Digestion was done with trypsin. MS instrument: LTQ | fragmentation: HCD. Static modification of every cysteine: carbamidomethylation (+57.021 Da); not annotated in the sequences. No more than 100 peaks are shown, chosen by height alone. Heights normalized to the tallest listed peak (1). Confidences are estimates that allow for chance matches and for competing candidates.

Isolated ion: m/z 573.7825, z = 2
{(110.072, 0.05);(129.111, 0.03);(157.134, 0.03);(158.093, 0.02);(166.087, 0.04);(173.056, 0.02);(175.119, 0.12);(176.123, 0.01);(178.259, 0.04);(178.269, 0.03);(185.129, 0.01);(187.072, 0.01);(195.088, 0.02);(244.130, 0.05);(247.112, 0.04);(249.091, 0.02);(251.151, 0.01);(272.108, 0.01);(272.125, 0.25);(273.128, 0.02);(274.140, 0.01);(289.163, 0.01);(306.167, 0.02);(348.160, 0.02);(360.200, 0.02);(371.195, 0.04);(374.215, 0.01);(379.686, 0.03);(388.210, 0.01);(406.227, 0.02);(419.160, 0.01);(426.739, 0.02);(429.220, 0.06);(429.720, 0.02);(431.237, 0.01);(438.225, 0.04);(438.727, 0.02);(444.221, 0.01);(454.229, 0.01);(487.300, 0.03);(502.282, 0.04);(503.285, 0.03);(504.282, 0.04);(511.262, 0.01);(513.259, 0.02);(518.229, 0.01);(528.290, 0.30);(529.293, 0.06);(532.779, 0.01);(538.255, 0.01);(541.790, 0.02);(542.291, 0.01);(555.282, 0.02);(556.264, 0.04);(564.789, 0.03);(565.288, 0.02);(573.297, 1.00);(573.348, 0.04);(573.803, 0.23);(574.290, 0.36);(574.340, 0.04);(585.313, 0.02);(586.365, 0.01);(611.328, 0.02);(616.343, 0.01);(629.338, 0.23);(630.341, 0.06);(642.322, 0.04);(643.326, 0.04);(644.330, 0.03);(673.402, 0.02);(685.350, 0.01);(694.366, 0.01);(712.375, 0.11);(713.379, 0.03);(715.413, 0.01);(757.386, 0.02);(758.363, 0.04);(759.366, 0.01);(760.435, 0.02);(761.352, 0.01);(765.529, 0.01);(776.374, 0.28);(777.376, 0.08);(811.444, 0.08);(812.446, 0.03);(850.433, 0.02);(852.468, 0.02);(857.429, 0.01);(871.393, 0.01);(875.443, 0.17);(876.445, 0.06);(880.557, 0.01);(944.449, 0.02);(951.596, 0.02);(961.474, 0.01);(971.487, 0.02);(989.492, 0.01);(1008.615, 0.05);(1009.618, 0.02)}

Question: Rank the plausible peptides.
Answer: DGVVM(ox)TPAANR [99%]

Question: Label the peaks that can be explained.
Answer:
  158.093 y1-NH3
  173.056 b2
  175.119 y1
  176.123 y1 isotope
  244.130 a3
  247.112 int. VM(ox)
  249.091 int. M(ox)T
  272.125 b3
  273.128 b3 isotope
  289.163 y2
  306.167 y6-H2O++
  348.160 int. VM(ox)T
  360.200 y3
  371.195 b4
  379.686 y7-H2O++
  406.227 y8-CH4SO++
  429.220 y8-H2O++
  429.720 y8-H2O++ isotope
  431.237 y4
  438.225 y8++
  438.727 y8++ isotope
  454.229 b5-CH4SO
  511.262 y5-NH3
  518.229 b5
  528.290 y5
  529.293 y5 isotope
  555.282 b6-CH4SO
  611.328 y6-H2O
  629.338 y6
  630.341 y6 isotope
  712.375 y7-CH4SO
  713.379 y7-CH4SO isotope
  758.363 y7-H2O
  759.366 y7-H2O isotope
  776.374 y7
  777.376 y7 isotope
  811.444 y8-CH4SO
  812.446 y8-CH4SO isotope
  857.429 y8-H2O
  875.443 y8
  876.445 y8 isotope

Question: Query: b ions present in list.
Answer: b2, b3, b4 and b5.